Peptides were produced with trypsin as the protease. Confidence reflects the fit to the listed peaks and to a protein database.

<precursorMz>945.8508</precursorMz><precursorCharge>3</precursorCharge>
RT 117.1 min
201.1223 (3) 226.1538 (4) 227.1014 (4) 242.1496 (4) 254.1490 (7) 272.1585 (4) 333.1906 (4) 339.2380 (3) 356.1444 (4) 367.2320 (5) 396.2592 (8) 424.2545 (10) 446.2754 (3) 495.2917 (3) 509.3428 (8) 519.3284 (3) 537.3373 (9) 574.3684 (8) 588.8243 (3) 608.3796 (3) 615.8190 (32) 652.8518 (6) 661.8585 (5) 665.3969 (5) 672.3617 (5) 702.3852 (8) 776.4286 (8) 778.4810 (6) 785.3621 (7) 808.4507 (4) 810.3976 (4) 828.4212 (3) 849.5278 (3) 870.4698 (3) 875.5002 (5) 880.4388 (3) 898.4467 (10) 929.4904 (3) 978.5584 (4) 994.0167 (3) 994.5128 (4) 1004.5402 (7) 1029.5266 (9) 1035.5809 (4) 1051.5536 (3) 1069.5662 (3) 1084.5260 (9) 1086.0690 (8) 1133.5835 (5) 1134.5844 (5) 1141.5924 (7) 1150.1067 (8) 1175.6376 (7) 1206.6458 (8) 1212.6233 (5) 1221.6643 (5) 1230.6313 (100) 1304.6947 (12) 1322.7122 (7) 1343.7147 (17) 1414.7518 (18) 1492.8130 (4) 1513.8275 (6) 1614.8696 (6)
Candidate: GLGPVLQIAEGWTVALPEEVSDKLWK [99%]
Theoretical neutral mass: 2834.5218 Da
Error: +3.1 ppm
Intensity explained: 81%
Backbone bonds with an ion: 20 of 25
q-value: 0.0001
Peaks accounted for:
201.1223	int(TV)
227.1014	int(PE)
242.1496	int(LQ)
254.1490	int(GPV)
272.1585	int(TVA)
333.1906	y2
356.1444	int(PEE)
367.2320	int(LGPV)
396.2592	a5
424.2545	b5
446.2754	y3
509.3428	a6
519.3284	b6-H2O
537.3373	b6
574.3684	y4
615.8190	y10^2+
665.3969	b7
672.3617	y11^2+
776.4286	y6
778.4810	b8
849.5278	b9
875.5002	y7
929.4904	y16^2+
978.5584	b10
994.0167	y17^2+
994.5128	y17^2+ isotope
1004.5402	y8
1029.5266	y18^2+
1035.5809	b11
1086.0690	y19^2+
1133.5835	y9
1134.5844	y9 isotope
1141.5924	y20-NH3^2+
1150.1067	y20^2+
1206.6458	y21^2+
1212.6233	y10-H2O
1221.6643	b12
1230.6313	y10
1304.6947	y23^2+
1322.7122	b13
1343.7147	y11
1414.7518	y12
1492.8130	b15
1513.8275	y13
1614.8696	y14